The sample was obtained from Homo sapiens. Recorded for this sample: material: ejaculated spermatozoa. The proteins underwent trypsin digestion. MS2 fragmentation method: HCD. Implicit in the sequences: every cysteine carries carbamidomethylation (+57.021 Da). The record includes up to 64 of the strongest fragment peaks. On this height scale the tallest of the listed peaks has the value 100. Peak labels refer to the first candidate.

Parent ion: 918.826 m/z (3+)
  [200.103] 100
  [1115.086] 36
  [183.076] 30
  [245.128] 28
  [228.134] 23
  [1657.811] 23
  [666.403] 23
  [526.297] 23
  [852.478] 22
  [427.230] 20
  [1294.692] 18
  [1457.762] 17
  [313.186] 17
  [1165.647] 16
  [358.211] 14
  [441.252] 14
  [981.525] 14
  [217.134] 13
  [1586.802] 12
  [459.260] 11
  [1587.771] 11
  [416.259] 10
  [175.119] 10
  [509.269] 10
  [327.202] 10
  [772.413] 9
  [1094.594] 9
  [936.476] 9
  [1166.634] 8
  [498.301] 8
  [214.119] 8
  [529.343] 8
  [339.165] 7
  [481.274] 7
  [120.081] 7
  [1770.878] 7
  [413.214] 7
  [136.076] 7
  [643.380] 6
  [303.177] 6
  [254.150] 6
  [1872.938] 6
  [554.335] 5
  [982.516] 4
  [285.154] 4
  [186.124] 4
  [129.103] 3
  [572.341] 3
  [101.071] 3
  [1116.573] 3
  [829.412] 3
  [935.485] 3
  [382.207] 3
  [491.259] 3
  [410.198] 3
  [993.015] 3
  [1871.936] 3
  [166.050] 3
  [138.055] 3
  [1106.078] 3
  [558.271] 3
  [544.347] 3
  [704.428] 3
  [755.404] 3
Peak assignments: 175.12 = y1, 303.18 = y2, 416.26 = y3, 529.34 = y4, 666.40 = y5, 852.48 = y6, 981.53 = y7, 491.26 = y7++, 1094.59 = y8, 1165.65 = y9, 1294.69 = y10, 1457.76 = y11, 1586.80 = y12, 1657.81 = y13, 829.41 = y13++, 1871.94 = y15, 936.48 = y15++, 993.02 = y16++, 1115.09 = y18++, 200.10 = b2, 313.19 = b3, 427.23 = b4, 526.30 = b5, 1106.08 = y18-H2O++, 183.08 = b2-NH3, 410.20 = b4-NH3, 509.27 = b5-NH3, 498.30 = a5, 186.12 = internal NV-CO, 214.12 = internal NV, 217.13 = internal PF-CO, 228.13 = internal IN, 245.13 = internal PF, 327.20 = internal INV, 358.21 = internal PFL, 459.26 = internal PFLT, 572.34 = internal PFLTL, 643.38 = internal PFLTLA, 101.07 = imm Q, 120.08 = imm F, 136.08 = imm Y, 1872.94 = y15 isotope
Match: AQINVPFLTLAEYEALEWHLLQR
Confidence: 0.99
Formula: C129H196N32O35
Bonds covered: 19 of 22
Measured neutral mass: 2753.456 Da
Order not shown by the fragments: A1-Q2, P6-F7, T9-L10